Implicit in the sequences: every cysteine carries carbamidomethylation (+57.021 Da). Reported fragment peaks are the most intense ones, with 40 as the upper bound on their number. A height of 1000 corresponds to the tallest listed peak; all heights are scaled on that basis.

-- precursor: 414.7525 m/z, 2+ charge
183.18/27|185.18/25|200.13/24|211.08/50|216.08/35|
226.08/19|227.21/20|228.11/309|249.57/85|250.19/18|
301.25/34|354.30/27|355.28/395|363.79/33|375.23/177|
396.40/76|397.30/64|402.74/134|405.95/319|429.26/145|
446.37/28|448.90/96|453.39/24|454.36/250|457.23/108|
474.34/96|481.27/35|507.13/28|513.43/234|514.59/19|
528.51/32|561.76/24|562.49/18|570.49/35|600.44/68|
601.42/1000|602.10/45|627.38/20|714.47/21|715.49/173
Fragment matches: 185.18 is y1, 355.28 is y3, 454.36 is y4, 601.42 is y5, 301.25 is y5++, 715.49 is y6, 228.11 is b2, 375.23 is b3, 474.34 is b4, 211.08 is b2-NH3, 457.23 is b4-NH3, 513.43 is b5-H2O, 627.38 is b6-NH3, 200.13 is a2, 446.37 is a4, 405.95 is precursor-H2O++, 514.59 is b5-H2O M+1
Possible identities:
- INFVGIR(+10) (confidence 99%)
Mods: a heavy SILAC label on R7; Intensity explained: 75%; Cleavages seen: 5 of 6; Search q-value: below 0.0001; Source protein: Nicotinate phosphoribosyltransferase (nadC, A0A0H3K9A0); Taxon: Staphylococcus aureus; Neutral mass: 827.490 Da

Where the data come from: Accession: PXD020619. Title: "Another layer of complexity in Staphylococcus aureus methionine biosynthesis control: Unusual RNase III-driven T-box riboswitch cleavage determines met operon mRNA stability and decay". Organism of origin: Staphylococcus aureus subsp. aureus str. Newman. Peptides were generated by digestion with trypsin. The technique used to fragment the peptides was CID. Fragment m/z values are accurate only to about 0.5.